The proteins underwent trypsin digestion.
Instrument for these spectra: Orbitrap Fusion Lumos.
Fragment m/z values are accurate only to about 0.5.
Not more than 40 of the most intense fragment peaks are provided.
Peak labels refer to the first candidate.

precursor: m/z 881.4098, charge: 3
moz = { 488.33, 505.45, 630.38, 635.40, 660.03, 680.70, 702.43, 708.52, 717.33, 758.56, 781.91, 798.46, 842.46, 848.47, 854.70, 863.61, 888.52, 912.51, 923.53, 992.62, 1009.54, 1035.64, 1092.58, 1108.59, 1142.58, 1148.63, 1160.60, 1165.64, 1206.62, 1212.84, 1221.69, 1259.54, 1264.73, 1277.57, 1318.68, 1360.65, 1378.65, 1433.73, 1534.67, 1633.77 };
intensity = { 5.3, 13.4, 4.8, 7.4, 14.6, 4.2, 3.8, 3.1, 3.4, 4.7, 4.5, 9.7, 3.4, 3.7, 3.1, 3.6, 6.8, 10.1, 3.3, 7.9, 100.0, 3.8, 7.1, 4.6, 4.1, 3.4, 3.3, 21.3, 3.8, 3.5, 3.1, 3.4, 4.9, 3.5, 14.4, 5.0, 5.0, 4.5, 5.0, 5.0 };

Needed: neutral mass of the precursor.
Computed: 2641.208 Da. Method: (m/z − 1.00728) × 3.

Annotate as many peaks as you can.
488.33 y(4); 505.45 y(8)++; 635.40 y(5); 660.03 y(18)-H2O+++ or y(18)-NH3+++; 798.46 y(6); 848.47 b(9); 912.51 y(7); 992.62 y(8)-NH3; 1009.54 y(8); 1108.59 y(9); 1148.63 y(10)-NH3; 1165.64 y(10); 1206.62 b(12); 1212.84 y(23)++; 1259.54 b(13)-H2O; 1264.73 y(11); 1277.57 b(13); 1360.65 b(14)-H2O; 1378.65 b(14); 1534.67 b(16); 1633.77 b(17)

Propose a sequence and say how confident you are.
{"AFGGDAEEAKDDATVGVPNYFGQQR": "99%"}

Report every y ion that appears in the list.
y4, y5, y6, y7, y8, y9, y10, y11 and y23.

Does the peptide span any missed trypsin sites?
1 in total, after K10.